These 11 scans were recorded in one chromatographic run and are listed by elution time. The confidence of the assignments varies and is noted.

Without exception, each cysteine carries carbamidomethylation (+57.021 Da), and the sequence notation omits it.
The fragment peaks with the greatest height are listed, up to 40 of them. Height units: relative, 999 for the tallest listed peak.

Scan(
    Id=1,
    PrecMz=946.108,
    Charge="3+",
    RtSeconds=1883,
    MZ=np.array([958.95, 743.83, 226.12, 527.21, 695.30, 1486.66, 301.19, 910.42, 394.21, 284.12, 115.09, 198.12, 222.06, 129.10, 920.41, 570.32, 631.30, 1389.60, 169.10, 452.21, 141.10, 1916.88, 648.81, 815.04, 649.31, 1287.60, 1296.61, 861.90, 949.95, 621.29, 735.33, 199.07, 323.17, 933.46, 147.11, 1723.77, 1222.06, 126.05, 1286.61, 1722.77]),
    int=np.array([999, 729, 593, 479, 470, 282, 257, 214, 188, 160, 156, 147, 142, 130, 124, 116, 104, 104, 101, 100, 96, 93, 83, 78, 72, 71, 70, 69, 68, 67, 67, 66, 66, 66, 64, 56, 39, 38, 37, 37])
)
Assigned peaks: 129.10 y_1-H2O, 141.10 internal PA-CO, 147.11 y_1, 169.10 internal PA, 198.12 a_2, 226.12 b_2, 284.12 internal PAD, 301.19 y_3, 323.17 b_3, 394.21 b_4, 452.21 internal PAPAD, 527.21 internal PADGAD, 621.29 internal PPPAEE, 631.30 y_7, 648.81 y_13++, 861.90 y_17++, 910.42 y_18++, 920.41 b_10, 949.95 y_19-H2O++, 958.95 y_19++, 1222.06 y_25++, 1296.61 y_13, 1722.77 y_17, 1723.77 y_17 iso1, 1916.88 y_19
Plausible peptides: {"PQPAPADGADPPPAEEPEARPDGEGSPGK": 0.90}
Chemical formula: C120H182N34O46
Neutral mass: 2835.302 Da
Order not fixed by the main ion series: P1-Q2, P5-D10, P13-E16, P17-D22, G23-S26, P27-G28

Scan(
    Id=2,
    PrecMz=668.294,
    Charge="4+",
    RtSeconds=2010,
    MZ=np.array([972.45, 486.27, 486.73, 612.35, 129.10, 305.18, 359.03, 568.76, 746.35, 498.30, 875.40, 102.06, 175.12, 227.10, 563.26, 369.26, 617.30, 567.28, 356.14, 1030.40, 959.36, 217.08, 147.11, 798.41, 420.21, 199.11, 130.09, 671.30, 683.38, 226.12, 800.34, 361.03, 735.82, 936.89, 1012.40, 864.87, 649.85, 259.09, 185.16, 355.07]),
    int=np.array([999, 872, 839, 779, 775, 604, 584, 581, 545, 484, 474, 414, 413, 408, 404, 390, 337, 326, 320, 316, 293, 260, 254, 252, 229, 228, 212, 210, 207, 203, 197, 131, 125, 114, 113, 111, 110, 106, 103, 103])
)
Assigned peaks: 102.06 imm E, 129.10 y_1-H2O, 130.09 y_1-NH3, 147.11 y_1, 305.18 y_3, 369.26 b_3, 420.21 y_4, 498.30 b_4, 563.26 y_10++, 567.28 y_5, 612.35 b_5, 671.30 y_12++, 683.38 b_6, 735.82 y_13++, 798.41 b_7, 800.34 y_14++, 864.87 y_15++, 936.89 y_17++
Plausible peptides: {"RVIENADGSEEETDTRDADFN[+0.9840]GTK": 0.90}
Chemical formula: C107H168N32O48
Neutral mass: 2669.147 Da
Order not fixed by the main ion series: R1-I3, G8-S9, T13-D14, T15-D19, G22-T23
Probable co-eluting peptide: DKDGDGEGAGGAPEEMPVDR, charge 3, m/z 667.95; its peaks: 175.12 y_1, 486.27 y_4, 617.30 y_5, 746.35 y_6, 875.40 y_7, 959.36 b_11, 972.45 y_8, 1030.40 b_12

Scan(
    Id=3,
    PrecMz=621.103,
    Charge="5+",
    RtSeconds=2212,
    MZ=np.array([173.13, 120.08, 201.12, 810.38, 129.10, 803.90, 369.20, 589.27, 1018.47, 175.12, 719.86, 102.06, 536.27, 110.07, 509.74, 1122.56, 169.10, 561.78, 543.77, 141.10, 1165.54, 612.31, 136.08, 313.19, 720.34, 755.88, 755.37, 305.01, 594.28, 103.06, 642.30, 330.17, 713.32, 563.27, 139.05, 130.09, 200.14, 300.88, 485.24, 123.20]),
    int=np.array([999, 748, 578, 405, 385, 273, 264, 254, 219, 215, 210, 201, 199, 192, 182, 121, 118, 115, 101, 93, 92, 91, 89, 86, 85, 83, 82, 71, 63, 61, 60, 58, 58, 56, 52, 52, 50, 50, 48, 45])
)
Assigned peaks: 102.06 imm E, 110.07 imm H, 120.08 imm F, 141.10 internal PA-CO, 169.10 internal PA, 173.13 a_2, 175.12 y_1, 201.12 b_2, 313.19 internal PSK, 330.17 b_3, 369.20 y_3, 485.24 internal PASQT, 536.27 y_16+++, 561.78 y_11++, 612.31 y_12++, 642.30 y_6, 713.32 y_7, 719.86 y_14++, 755.37 y_15++, 755.88 y_15++ iso1, 803.90 y_16++, 810.38 y_8, 1122.56 y_11
Plausible peptides: {"SLEPAENVHGAGGGAFPASQTPSKPASADGHR selected as M+1": 0.90}
Chemical formula: C131H202N42O46
Neutral mass: 3100.479 Da (M+1 peak)
Order not fixed by the main ion series: S1-L2, P4-F16, S19-Q20, P22-K24, S27-D29, G30-H31

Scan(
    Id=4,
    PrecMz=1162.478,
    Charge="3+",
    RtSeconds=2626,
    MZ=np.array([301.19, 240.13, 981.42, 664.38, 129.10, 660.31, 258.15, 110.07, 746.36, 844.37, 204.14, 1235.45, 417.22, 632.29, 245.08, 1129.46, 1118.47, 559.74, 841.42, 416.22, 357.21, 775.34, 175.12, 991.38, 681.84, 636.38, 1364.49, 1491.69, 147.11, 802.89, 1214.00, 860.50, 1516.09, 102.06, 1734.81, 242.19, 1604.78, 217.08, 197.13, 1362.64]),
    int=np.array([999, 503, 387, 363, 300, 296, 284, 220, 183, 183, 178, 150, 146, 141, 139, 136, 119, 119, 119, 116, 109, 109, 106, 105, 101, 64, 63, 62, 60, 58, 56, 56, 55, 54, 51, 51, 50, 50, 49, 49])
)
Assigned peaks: 102.06 imm E, 110.07 imm H, 129.10 y_1-H2O, 147.11 y_1, 197.13 internal PV, 204.14 y_2, 217.08 internal ES, 242.19 b_2, 245.08 internal ED, 301.19 y_3, 357.21 b_3, 416.22 y_4, 632.29 y_6, 636.38 a_6, 664.38 b_6, 681.84 b_12++, 746.36 b_13++, 802.89 b_14++, 860.50 b_8, 991.38 y_9, 1235.45 y_11, 1362.64 b_12, 1364.49 y_12, 1491.69 b_13, 1604.78 b_14
Plausible peptides: {"LKDLGHPVEEEDELESGDQ[+0.9840]EDEDDESEDPGK": 0.50, "LKDLGHPVEEEDELESGDQEDEDDESEDPGK selected as M+1": 0.40}
Deamidation and a 13C precursor both add about 1 Da.
Neutral mass: 3484.412 Da

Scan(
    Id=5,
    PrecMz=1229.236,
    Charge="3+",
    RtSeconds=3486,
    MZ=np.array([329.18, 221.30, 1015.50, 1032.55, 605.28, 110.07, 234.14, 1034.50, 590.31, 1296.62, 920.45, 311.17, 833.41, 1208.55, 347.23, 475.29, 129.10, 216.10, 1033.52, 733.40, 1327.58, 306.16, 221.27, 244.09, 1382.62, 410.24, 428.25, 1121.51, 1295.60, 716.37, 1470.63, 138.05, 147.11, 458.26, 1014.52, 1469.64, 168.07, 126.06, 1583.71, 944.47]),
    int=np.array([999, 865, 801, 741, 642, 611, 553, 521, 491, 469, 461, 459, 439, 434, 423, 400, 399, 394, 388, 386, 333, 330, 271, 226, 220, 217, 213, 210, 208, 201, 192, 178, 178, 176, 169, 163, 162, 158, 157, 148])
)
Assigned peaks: 110.07 imm H, 129.10 y_1-H2O, 147.11 y_1, 216.10 b_2, 234.14 y_2, 244.09 internal DQ, 306.16 internal PAH, 311.17 b_3-H2O, 329.18 b_3, 347.23 y_3, 410.24 b_4-H2O, 428.25 b_4, 458.26 y_4-NH3, 475.29 y_4, 590.31 y_5, 605.28 internal PAHPMA, 716.37 b_7-NH3, 733.40 b_7, 833.41 y_7, 920.45 y_8, 944.47 b_9-NH3, 1014.52 b_10-H2O, 1015.50 b_10-NH3, 1034.50 y_9, 1121.51 y_10, 1208.55 y_11, 1295.60 y_12, 1296.62 b_13-NH3, 1382.62 y_13, 1469.64 y_14, 1470.63 y_14 iso1, 1583.71 y_15
Plausible peptides: {"QSLVPAHPMAPPSPSTTSSNNNSSSSSNSGWDQLSK selected as M+1": 0.85}
Chemical formula: C152H238N46O59S
Neutral mass: 3684.686 Da (M+1 peak)
Order not fixed by the main ion series: Q1-S2, P5-H7, P8-N21, G30-W31

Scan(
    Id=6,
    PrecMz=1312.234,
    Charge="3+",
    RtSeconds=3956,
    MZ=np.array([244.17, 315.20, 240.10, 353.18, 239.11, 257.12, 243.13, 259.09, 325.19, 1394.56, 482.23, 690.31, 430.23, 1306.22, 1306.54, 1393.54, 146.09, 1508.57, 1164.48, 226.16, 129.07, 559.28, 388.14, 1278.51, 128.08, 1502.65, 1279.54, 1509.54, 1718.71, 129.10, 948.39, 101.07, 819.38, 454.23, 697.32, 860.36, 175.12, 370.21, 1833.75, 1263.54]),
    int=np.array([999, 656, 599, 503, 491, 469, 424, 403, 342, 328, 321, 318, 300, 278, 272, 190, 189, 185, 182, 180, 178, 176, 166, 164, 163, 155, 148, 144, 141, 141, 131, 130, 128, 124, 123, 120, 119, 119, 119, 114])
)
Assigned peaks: 101.07 a_1, 129.10 y_1-H2O, 226.16 y_2-H2O, 239.11 b_2-H2O, 240.10 b_2-NH3, 243.13 internal LE, 244.17 y_2, 257.12 b_2, 259.09 internal EE, 315.20 y_3, 325.19 internal NPL, 353.18 b_3-NH3, 370.21 b_3, 388.14 internal EEE, 430.23 y_4, 454.23 internal PQID, 482.23 b_4-NH3, 559.28 y_5, 690.31 y_6, 697.32 internal PQIDEN, 948.39 y_8, 1164.48 y_10, 1278.51 y_11, 1306.22 precursor-NH3+++, 1393.54 y_12, 1394.56 y_12 iso1, 1502.65 b_12-NH3, 1508.57 y_13, 1718.71 y_15
Plausible peptides: {"QQLEEEEENFSRPQIDENPLDDNSEEEMEDAPK selected as M+1": 0.85}
Chemical formula: C161H245N43O70S
Neutral mass: 3933.680 Da (M+1 peak)
Order not fixed by the main ion series: E4-N18, P19-L20, S24-E25, P32-K33

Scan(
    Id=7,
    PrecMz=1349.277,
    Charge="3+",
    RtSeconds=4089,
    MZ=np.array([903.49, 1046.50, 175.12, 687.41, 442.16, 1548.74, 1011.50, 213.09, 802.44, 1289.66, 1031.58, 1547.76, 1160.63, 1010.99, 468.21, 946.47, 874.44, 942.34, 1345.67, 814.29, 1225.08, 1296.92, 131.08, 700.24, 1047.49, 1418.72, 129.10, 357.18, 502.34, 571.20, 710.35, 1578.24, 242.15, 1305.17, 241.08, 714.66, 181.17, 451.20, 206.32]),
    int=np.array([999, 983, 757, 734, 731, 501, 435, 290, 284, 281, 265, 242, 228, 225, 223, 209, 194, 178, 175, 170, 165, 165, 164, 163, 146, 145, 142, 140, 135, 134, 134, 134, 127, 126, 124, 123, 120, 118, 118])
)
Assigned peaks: 131.08 a_2, 175.12 y_1, 213.09 internal PD, 242.15 internal QL, 357.18 internal LQD, 442.16 internal PDGGD, 502.34 y_4, 571.20 internal PDGGDE, 687.41 y_6, 802.44 y_7, 874.44 y_15++, 903.49 y_8, 946.47 y_17++, 1010.99 y_18++, 1031.58 y_9, 1046.50 y_19++, 1160.63 y_10, 1289.66 y_11, 1418.72 y_12, 1547.76 y_13
Plausible peptides: {"SAPDGGDEENQEQLQDQIAEGSSIEEEEKTDNATLLR": 0.90}
Chemical formula: C163H261N47O73
Neutral mass: 4044.809 Da
Order not fixed by the main ion series: S1-I18, G21-S22, S23-I24, N32-A33, T34-L36

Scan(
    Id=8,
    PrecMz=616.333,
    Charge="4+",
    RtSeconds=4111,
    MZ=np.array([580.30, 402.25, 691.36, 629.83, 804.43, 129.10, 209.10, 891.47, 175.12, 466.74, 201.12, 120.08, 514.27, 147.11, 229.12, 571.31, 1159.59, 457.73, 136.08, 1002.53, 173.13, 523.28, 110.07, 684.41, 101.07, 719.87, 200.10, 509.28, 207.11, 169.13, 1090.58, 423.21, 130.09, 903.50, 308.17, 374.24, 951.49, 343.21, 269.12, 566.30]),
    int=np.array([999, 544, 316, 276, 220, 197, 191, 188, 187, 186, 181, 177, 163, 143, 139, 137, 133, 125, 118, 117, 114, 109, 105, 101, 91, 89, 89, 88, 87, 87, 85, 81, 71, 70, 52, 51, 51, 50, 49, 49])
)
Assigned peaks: 101.07 imm Q, 110.07 imm H, 129.10 y_1-H2O, 130.09 y_1-NH3, 147.11 y_1, 173.13 internal SI-CO, 200.10 internal AQ, 201.12 internal SI, 209.10 b_2, 308.17 b_3, 374.24 y_3, 423.21 b_8++, 457.73 b_9-H2O++, 466.74 b_9++, 514.27 b_10-H2O++, 523.28 b_10++, 580.30 b_11++, 629.83 b_12++, 691.36 y_6, 804.43 y_7, 891.47 y_8, 1090.58 y_10, 1159.59 b_11
Plausible peptides: {"AHVLAHSESINVIAQSLSTENIK selected as M+1": 0.90}
Chemical formula: C106H177N31O36
Neutral mass: 2461.303 Da (M+1 peak)
Order not fixed by the main ion series: A1-H2, L4-E8, A14-Q15, S18-E20, N21-I22

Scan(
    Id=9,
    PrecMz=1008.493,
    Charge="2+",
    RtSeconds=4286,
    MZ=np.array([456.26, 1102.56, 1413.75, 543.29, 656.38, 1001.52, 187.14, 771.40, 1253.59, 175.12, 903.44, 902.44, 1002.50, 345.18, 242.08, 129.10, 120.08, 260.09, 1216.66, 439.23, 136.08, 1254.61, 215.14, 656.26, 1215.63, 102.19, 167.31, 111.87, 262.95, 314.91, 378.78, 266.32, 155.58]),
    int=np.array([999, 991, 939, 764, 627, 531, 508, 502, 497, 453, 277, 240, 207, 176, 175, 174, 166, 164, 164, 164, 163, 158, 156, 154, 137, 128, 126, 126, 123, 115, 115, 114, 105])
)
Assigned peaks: 175.12 y_1, 187.14 internal TL-CO, 215.14 internal TL, 242.08 b_3-H2O, 260.09 b_3, 439.23 y_4-NH3, 456.26 y_4, 543.29 y_5, 656.38 y_6, 771.40 y_7, 902.44 y_8, 903.44 y_8 iso1, 1001.52 y_9, 1102.56 y_10, 1215.63 y_11, 1413.75 y_13
Plausible peptides: {"GSDIDNPTLTVMDISPPSR selected as M+1": 0.90}
Chemical formula: C84H139N23O32S
Neutral mass: 2014.971 Da (M+1 peak)
Order not fixed by the main ion series: G1-D3, I4-N6, P7-T8, P16-S18

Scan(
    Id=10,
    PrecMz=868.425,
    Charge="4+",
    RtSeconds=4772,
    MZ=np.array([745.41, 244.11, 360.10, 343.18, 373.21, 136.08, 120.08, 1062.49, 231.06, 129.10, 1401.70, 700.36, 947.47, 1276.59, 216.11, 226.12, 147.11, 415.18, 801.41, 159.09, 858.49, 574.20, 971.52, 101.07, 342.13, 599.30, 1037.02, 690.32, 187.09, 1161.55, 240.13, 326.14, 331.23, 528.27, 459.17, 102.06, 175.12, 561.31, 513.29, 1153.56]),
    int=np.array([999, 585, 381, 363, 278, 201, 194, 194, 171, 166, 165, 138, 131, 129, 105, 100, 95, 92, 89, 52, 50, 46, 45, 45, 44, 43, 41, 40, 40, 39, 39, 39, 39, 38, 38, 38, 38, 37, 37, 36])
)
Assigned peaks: 101.07 imm Q, 102.06 imm E, 120.08 imm F, 129.10 y_1-H2O, 136.08 imm Y, 147.11 y_1, 159.09 imm W, 216.11 a_2, 244.11 b_2, 326.14 internal PNN, 331.23 y_3, 342.13 internal PED, 343.18 b_3, 373.21 y_7++, 415.18 internal PSTE, 513.29 b_5, 528.27 internal PSTEL, 599.30 internal PSTELA, 745.41 y_7, 858.49 y_8, 1037.02 y_19++
Plausible peptides: {"GWVLGPNNYYSFASQQ[+0.9840]QKPEDTTIPSTELAK": 0.30, "GWVLGPNNYYSFASQ[+0.9840]QQKPEDTTIPSTELAK": 0.25, "GWVLGPNNYYSFASQQQ[+0.9840]KPEDTTIPSTELAK": 0.25}
Same sequence; the site is what is uncertain.
Neutral mass: 3469.671 Da

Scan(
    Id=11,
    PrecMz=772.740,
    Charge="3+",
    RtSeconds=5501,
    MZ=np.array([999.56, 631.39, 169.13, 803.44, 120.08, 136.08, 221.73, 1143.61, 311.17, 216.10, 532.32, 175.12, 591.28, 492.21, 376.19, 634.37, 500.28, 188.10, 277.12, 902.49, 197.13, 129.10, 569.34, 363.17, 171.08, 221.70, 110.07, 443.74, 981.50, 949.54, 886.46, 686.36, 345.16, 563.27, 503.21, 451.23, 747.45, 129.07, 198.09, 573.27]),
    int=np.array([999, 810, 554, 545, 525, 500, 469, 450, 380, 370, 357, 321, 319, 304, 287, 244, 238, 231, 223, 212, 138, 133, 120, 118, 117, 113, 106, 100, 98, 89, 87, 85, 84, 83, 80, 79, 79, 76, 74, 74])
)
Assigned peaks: 120.08 imm F, 129.07 internal AG, 169.13 internal PV-CO, 175.12 y_1, 188.10 a_2, 197.13 internal PV, 198.09 b_2-H2O, 216.10 b_2, 277.12 internal FE, 311.17 internal PVN, 345.16 b_3-H2O, 363.17 b_3, 376.19 internal FEV, 492.21 b_4, 500.28 y_9++, 532.32 y_4, 573.27 b_5-H2O, 591.28 b_5, 631.39 y_5, 686.36 b_6-H2O, 803.44 y_7, 999.56 y_9, 1143.61 y_11
Plausible peptides: {"NTFEVIPVNSAGSPVGDVPFIR selected as M+1": 0.90}
Chemical formula: C105H163N27O32
Neutral mass: 2315.198 Da (M+1 peak)
Order not fixed by the main ion series: N1-T2, I6-A11, G12-S13, P14-V15, G16-D17, P19-I21

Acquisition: Species sampled: Homo sapiens. Sample details: material: kidney tissue; method: LC-MS/MS, Q Exactive HF. The digest was prepared with trypsin. Fragmentation was done with HCD.